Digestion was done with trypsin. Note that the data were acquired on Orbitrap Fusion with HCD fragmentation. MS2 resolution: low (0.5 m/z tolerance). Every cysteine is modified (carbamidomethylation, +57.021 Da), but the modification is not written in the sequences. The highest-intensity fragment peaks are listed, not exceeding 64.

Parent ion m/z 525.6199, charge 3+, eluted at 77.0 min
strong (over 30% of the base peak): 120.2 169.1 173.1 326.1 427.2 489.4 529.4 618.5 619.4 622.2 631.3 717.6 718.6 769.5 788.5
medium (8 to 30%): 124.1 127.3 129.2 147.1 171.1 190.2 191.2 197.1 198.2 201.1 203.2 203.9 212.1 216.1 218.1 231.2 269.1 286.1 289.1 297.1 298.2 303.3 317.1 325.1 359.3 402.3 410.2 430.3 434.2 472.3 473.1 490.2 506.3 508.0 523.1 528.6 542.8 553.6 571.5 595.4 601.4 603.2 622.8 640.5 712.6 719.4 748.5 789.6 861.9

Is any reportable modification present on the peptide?
None to report.

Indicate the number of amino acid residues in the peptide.
Residue count: 16.

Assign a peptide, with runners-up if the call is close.
AGSVPVEFAVESLAAK
Confidence: 99%

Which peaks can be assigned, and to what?
- 120.2: immonium F
- 717.6: y7
- 618.5: y6
- 489.4: y5
- 631.3: y12^2+
- 788.5: y8
- 619.4: y6 isotope
- 216.1: b3
- 218.1: y2
- 129.2: b2 or y1-18
- 289.1: y3
- 640.5: b7
- 402.3: y4
- 198.2: b3-18
- 601.4: y6-17
- 147.1: y1
- 789.6: y8 isotope
- 472.3: y5-17

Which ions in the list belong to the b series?
b3 and b7.